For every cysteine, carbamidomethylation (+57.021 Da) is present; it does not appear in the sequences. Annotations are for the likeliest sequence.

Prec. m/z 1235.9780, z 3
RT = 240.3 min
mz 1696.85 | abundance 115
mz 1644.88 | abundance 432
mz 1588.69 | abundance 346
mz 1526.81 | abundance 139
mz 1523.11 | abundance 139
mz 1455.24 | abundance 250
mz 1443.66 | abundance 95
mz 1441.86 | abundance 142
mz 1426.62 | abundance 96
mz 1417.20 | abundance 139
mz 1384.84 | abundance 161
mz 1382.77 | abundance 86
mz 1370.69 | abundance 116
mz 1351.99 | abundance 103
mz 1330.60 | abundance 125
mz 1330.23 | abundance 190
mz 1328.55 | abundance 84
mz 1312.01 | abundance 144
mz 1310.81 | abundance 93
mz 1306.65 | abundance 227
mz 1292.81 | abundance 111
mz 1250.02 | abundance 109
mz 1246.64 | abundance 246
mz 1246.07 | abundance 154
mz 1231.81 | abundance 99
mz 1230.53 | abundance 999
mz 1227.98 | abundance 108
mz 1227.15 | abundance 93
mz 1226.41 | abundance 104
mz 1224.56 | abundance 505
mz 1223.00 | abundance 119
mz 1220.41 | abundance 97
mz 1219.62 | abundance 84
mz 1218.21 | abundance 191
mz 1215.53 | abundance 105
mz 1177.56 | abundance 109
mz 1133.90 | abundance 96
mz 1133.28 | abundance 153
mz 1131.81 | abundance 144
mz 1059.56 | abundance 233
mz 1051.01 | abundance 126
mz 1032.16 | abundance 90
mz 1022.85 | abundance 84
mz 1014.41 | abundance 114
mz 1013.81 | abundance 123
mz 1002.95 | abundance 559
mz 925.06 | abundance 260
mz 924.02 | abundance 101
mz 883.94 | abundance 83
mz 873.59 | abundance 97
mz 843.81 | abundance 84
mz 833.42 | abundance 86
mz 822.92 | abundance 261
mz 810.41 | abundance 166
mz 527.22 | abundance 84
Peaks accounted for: 1002.95 (y17^2+), 1644.88 (y13), 1588.69 (b16 or y28^2+), 822.92 (y13^2+), 1455.24 (y26^2+), 1246.64 (y21^2+), 1059.56 (y18^2+ or y28^3+), 1306.65 (y10), 1133.28 (y19^2+), 1441.86 (b15), 1177.56 (y9), 1215.53 (b13), 924.02 (y15^2+), 873.59 (y14^2+), 1426.62 (y25^2+), 1382.77 (y24^2+), 1328.55 (b14)
Top hit: GSGITNMHGSTGDIIFLGTTTPQLEEVFFELTHR
ID confidence: very likely
Theoretical neutral mass: 3704.8145 Da
Precursor error: +26.4 ppm
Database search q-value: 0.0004
From protein: Sulfite reductase, dissimilatory-type alpha subunit (dsmv_2205, S7TVX7)
Measured neutral mass: 3704.912 Da
Order not fixed by the main ion series: G1-H8, T11-D13, F16-L17, G18-T19, P22-L24, E26-R34

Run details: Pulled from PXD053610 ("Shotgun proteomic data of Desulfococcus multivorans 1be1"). Sample species: Desulfococcus multivorans DSM 2059. Conditions of this sample: strain: 1be1 (DSM 2059); material: cells; extract: whole-cell lysate, tryptic digest (soluble proteins, shotgun). Protein cleavage by trypsin. Tandem mass spectra were obtained on Bruker Daltonics amaZon series. Expect fragment mass errors of up to 0.5 m/z.